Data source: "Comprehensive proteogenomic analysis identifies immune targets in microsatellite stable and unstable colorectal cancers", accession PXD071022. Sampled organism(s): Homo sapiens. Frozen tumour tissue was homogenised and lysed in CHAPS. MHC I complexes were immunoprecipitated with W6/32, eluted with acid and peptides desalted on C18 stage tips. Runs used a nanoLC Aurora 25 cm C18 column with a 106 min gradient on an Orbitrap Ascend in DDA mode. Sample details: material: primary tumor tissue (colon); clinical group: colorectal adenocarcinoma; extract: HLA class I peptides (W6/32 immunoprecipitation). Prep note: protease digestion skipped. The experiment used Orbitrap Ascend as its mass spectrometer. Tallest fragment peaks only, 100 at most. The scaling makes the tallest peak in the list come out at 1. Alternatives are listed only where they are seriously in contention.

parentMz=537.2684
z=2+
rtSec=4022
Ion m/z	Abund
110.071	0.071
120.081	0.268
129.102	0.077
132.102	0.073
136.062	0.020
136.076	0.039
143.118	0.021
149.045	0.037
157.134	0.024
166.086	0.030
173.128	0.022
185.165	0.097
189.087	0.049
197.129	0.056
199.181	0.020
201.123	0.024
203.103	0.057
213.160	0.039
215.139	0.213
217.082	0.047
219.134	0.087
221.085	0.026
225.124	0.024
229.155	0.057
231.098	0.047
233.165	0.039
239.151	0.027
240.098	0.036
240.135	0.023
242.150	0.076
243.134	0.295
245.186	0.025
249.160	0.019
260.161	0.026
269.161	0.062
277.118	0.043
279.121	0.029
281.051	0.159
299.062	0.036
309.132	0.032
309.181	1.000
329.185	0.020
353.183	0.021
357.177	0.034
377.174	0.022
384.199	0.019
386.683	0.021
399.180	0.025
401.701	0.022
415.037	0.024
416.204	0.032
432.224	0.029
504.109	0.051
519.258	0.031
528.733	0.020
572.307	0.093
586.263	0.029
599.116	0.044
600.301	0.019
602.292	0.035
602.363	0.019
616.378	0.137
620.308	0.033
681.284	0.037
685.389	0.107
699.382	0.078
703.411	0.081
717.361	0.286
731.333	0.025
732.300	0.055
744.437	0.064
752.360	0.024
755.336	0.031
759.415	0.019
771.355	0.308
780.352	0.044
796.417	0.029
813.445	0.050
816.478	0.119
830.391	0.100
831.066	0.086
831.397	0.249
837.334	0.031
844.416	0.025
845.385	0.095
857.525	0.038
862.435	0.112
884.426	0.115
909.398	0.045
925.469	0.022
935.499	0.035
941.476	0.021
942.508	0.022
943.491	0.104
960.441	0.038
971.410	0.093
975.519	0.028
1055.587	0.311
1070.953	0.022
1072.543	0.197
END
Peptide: LENPTSYHL
Match confidence: 99%
Monoisotopic mass: 1072.5189 Da
Explained intensity: 22%
Backbone bonds with an ion: 8 of 8
Precursor neutral mass: 1072.522 Da
Annotated peaks: [(110.071, "immonium H"), (132.102, "y1"), (136.076, "immonium Y"), (215.139, "a2"), (225.124, "b2-H2O"), (243.134, "b2"), (269.161, "y2"), (329.185, "a3"), (357.177, "b3"), (416.204, "y7 2+"), (432.224, "y3"), (519.258, "y4"), (586.263, "PTSYH internal"), (602.292, "y5-H2O"), (620.308, "y5"), (717.361, "y6"), (831.397, "y7"), (960.441, "y8")]
Looks chimeric with: SELQSIQRL/2 at m/z 537.30, with b2 217.082, y5 616.378, y6 744.437, y7 857.525, b8 942.508